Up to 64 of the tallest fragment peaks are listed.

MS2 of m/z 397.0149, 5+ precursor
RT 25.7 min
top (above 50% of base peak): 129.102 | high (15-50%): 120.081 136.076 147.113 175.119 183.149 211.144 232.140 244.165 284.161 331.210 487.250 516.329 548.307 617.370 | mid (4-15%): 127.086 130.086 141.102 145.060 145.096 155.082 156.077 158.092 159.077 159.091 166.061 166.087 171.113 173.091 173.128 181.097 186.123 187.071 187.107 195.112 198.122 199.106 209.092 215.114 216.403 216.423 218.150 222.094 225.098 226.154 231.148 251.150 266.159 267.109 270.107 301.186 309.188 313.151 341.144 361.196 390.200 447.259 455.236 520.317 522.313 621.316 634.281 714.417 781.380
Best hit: KSGEELHKETQPTGKVGR [fairly high]
Mods: none; Molecular formula: C83H141N27O29; Monoisotopic mass: 1980.0389 Da; Mass error: -0.4 ppm; Share of listed intensity explained: 20%; Order taken from the database: K1-H7, E9-Q11, G14-K15
Ions assigned: 158.092 (y1-NH3) | 175.119 (y1) | 198.122 (b2-H2O) | 199.106 (b2-NH3) | 215.114 (y2-NH3) | 232.140 (y2) | 309.188 (y6^2) | 331.210 (y3) | 455.236 (b8^2) | 516.329 (y5) | 617.370 (y6) | 714.417 (y7) | 781.380 (b7)

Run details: Sample details: material: conidial surface peptides (trypsin shaving); medium: potato dextrose agar. The peptides come from proteins digested with trypsin. The measurements were made on Q Exactive HF.